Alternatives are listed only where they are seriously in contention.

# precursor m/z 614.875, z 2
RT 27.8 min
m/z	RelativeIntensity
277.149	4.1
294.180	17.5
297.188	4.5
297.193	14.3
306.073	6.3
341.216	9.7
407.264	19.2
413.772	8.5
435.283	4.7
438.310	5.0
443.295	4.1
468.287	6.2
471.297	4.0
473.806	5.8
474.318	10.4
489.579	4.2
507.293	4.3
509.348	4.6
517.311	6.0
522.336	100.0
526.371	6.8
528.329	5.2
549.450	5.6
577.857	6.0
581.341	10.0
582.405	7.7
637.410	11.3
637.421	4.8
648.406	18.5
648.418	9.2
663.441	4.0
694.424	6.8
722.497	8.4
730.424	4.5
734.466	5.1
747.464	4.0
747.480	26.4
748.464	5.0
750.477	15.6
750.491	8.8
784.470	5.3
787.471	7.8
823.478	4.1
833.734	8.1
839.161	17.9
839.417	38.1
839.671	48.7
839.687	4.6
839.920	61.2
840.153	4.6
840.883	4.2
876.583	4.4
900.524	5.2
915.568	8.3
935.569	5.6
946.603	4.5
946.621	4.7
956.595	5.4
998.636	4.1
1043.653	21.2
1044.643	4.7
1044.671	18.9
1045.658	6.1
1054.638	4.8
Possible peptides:
#1 GQPAKVLQLFK (near certain)
Mods: none
Monoisotopic mass: 1227.7339 Da
Bond coverage: 7 of 10
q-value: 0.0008
Neutral mass: 1227.735 Da
Assignments:
- y2, 294.180
- internal PAK, 297.193
- internal VLQ, 341.216
- y3, 407.264
- b9++, 468.287
- y8++, 473.806
- y4-H2O, 517.311
- y9++, 522.336
- y10-NH3++, 577.857
- b6, 581.341
- y5, 648.406
- b7, 694.424
- y6, 747.480
- b9, 935.569
- y8, 946.603
- y9, 1043.653

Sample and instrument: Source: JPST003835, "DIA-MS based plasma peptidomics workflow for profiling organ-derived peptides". This one is from Mus musculus. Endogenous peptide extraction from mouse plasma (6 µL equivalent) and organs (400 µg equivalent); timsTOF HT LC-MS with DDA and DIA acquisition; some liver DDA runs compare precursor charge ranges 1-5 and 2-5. The peptides were analyzed without enzymatic digestion. Which instrument? timsTOF HT.